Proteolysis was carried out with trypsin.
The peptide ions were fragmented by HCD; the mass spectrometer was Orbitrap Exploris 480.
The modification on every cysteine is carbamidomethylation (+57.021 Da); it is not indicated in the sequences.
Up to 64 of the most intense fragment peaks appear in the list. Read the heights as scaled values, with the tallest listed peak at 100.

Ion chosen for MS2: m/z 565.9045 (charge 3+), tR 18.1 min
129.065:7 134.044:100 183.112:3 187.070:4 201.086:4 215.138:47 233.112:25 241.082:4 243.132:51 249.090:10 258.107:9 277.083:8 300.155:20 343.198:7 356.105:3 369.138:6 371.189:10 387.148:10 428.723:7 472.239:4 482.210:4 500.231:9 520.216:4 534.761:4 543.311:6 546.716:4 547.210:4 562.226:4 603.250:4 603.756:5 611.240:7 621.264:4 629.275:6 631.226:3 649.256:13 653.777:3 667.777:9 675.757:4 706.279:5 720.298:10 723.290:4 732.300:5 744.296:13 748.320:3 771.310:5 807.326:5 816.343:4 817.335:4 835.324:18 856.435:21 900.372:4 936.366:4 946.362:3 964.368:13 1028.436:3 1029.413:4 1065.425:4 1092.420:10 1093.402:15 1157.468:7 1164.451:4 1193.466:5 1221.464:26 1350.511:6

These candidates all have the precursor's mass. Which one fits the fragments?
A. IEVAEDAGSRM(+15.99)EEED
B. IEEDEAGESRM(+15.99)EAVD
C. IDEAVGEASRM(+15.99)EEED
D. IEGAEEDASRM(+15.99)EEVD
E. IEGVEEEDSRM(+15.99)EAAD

D, namely IEGAEEDASRM(+15.99)EEVD. b and y ions that find a matching peak: 2 for A, 5 for B, 1 for C, 11 for D and 4 for E.

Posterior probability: 99%
Fragment assignments: 134.044 is y1+, 243.132 is b2+, 215.138 is a2+, 233.112 is y2+, 300.155 is b3+, 744.296 is b7+, 249.090 is internal-M(+15.99)E-CO, 371.189 is b4+, 387.148 is internal-EGAE, 667.777 is b12++, 258.107 is internal-EGA, 500.231 is b5+, 277.083 is internal-M(+15.99)E, 129.065 is internal-GA, 343.198 is a4+, 629.275 is b6+, 603.756 is b11++ M+1, 732.300 is b13++, 201.086 is internal-AE, 472.239 is a5+, 562.226 is internal-RM(+15.99)EE, 187.070 is internal-EG, 603.250 is b11++, 723.290 is b13-H2O++, 520.216 is internal-SRM(+15.99)E